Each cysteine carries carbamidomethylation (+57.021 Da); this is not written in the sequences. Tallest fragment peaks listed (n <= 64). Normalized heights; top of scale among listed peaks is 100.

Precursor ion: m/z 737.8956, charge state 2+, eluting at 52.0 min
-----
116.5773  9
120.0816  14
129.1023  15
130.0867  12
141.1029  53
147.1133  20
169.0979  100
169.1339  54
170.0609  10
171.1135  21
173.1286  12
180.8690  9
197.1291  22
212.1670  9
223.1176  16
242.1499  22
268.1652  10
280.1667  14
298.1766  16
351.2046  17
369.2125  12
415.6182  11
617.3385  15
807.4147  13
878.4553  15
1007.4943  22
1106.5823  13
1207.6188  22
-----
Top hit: APVTVEDS(fo)AAFIVK
Conf.: 0.35
Annotated peaks: imm F = 120.0816, y1-H2O+ = 129.1023, y1-NH3+ = 130.0867, a2+ = 141.1029, y1+ = 147.1133, b2+ = 169.0979, PV-CO internal = 169.1339, PV internal = 197.1291, b3+ = 268.1652, PVT-H2O internal = 280.1667, PVT internal = 298.1766, b4-H2O+ = 351.2046, b4+ = 369.2125, y8+ = 878.4553, y9+ = 1007.4943, y10+ = 1106.5823, y11+ = 1207.6188

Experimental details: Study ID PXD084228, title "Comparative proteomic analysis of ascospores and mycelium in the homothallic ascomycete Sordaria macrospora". Organism of origin: Sordaria macrospora. The sample: genotype: wild type; medium: SWG medium. Digestion: trypsin. Run on Q Exactive HF, fragmented with HCD.